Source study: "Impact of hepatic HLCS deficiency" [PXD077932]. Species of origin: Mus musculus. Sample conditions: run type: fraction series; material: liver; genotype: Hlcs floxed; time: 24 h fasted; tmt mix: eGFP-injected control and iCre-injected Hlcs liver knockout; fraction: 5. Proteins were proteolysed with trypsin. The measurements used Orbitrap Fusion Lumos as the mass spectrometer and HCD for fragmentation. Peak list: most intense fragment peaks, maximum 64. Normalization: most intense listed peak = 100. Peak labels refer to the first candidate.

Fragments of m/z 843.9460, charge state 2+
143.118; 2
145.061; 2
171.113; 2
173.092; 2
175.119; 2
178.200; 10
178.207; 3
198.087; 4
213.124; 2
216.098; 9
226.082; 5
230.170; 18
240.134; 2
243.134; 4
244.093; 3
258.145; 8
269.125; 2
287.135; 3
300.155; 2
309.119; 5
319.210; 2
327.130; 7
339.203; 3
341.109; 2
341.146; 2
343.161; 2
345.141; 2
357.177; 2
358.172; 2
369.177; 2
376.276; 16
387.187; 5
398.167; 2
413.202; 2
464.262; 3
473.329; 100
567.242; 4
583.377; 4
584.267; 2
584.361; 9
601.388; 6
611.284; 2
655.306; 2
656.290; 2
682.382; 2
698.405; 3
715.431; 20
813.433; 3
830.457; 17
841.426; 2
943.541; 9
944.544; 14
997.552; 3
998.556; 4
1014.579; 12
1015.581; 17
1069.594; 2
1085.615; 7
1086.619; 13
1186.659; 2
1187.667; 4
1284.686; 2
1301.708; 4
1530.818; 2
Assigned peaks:
y1	376.276
y2	473.329
y3	601.388
y4	715.431
y5	830.457
y6	943.541
y7	1014.579
y8	1085.615
y9	1186.659
b2	145.061
b3	258.145
b4	387.187
y3-18	583.377
y3-17	584.361
y4-17	698.405
y5-17	813.433
y7-17	997.552
b3-18	240.134
b4-18	369.177
b6-18	584.267
b7-18	655.306
b7-17	656.290
int GL-28	143.118
int GL	171.113
int TA	173.092
int NT-18	198.087
int NT	216.098
int EN-18	226.082
int LE	243.134
int EN	244.093
int NTA-18	269.125
int NTA	287.135
int GLE	300.155
int ENT-18	327.130
int LDN	343.161
int ENT	345.141
int LEN	357.177
int NTAA	358.172
cleaved tag	230.170
First choice: SGLENTAALDNQPK(+229.16)
Reliability: very high, 99%
Other possibilities: none
Modifications: a TMT 6/10/11-plex tag on K14
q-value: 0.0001
Source protein: Melanoma inhibitory activity protein 2 (Mia2, Q91ZV0)
Residues: 892-905
Precursor neutral mass: 1685.877 Da
Stretches of unproven order: S1-G2